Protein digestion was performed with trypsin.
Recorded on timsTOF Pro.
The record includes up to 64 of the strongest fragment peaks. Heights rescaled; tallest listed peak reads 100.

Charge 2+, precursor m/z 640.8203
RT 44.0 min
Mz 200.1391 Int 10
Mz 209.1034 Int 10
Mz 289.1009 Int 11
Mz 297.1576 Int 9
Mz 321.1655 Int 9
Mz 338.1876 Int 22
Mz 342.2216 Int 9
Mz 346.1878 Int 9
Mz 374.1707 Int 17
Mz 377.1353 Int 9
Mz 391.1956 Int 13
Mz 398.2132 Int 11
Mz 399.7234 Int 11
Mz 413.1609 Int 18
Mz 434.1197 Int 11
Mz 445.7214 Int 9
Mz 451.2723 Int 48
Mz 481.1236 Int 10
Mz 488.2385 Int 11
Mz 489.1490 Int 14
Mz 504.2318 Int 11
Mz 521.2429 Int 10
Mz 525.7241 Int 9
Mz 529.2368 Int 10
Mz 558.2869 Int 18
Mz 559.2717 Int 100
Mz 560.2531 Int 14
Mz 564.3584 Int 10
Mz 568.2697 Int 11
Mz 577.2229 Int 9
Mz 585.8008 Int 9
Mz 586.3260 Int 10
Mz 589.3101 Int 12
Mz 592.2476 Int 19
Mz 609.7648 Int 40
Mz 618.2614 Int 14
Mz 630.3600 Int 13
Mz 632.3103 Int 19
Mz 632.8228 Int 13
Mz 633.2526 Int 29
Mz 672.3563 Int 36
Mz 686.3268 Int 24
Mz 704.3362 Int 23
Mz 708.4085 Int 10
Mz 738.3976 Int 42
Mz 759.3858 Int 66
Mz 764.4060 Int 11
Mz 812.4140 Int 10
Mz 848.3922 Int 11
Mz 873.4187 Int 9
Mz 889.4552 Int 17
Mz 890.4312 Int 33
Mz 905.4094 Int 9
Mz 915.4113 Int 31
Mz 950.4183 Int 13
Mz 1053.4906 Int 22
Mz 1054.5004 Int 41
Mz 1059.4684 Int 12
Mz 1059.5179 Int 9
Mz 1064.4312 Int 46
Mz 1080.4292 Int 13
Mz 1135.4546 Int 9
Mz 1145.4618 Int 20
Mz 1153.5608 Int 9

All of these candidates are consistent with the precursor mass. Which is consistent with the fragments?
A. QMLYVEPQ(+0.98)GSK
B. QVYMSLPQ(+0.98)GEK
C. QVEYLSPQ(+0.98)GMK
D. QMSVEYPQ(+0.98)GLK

B. The b and y ion matches total 0 for A, 7 for B, 1 for C and 0 for D.

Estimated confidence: 95%
Explained peaks:
y5	559.2717
y6	672.3563
y7	759.3858
y8	890.4312
y8^2	445.7214
y9	1053.4906
b3	391.1956
y10-NH3^2	568.2697
b3-NH3	374.1707
b4-H2O	504.2318
b5-NH3	592.2476
b6-H2O	704.3362
a2	200.1391